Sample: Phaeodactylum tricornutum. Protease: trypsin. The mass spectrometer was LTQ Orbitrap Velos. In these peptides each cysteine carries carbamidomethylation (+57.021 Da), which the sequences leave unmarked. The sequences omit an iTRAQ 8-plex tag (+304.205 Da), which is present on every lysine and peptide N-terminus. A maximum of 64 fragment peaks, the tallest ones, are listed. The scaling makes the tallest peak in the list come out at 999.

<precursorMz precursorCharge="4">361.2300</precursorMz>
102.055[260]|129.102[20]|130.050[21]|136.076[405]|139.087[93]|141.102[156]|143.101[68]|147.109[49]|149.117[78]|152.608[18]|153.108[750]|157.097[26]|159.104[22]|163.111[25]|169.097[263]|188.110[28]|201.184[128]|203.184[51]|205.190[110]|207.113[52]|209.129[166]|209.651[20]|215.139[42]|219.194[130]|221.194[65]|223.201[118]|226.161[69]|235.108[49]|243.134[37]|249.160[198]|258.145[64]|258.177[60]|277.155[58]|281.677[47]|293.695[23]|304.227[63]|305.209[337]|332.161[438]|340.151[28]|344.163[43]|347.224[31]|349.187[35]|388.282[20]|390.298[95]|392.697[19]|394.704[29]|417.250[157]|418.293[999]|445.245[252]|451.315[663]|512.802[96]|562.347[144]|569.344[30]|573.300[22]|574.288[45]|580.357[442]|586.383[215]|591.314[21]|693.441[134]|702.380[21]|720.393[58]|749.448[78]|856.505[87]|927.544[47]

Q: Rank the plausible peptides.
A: LPAYIEK
ID confidence: 90%

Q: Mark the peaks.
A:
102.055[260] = Imm-E|129.102[20] = ?|130.050[21] = ?|136.076[405] = Imm-Y|139.087[93] = ?|141.102[156] = internal PA-CO|143.101[68] = ?|147.109[49] = ?|149.117[78] = ?|152.608[18] = ?|153.108[750] = ?|157.097[26] = ?|159.104[22] = ?|163.111[25] = ?|169.097[263] = internal PA|188.110[28] = ?|201.184[128] = ?|203.184[51] = ?|205.190[110] = ?|207.113[52] = internal AY-CO|209.129[166] = ?|209.651[20] = ?|215.139[42] = internal IE-CO|219.194[130] = ?|221.194[65] = ?|223.201[118] = ?|226.161[69] = y1²⁺|235.108[49] = internal AY|243.134[37] = internal IE|249.160[198] = internal YI-CO|258.145[64] = ?|258.177[60] = ?|277.155[58] = internal YI|281.677[47] = y2-H2O²⁺|293.695[23] = ?|304.227[63] = ?|305.209[337] = cleaved tag|332.161[438] = internal PAY|340.151[28] = ?|344.163[43] = ?|347.224[31] = y3²⁺|349.187[35] = ?|388.282[20] = ?|390.298[95] = a1|392.697[19] = ?|394.704[29] = ?|417.250[157] = ?|418.293[999] = b1|445.245[252] = internal PAYI|451.315[663] = y1|512.802[96] = y6²⁺|562.347[144] = y2-H2O|569.344[30] = ?|573.300[22] = ?|574.288[45] = internal PAYIE|580.357[442] = y2|586.383[215] = b3|591.314[21] = ?|693.441[134] = y3|702.380[21] = ?|720.393[58] = ?|749.448[78] = b4|856.505[87] = y4|927.544[47] = y5

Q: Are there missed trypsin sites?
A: Missed cleavages: none.

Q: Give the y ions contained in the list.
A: y1, y2, y3, y4, y5 and y6.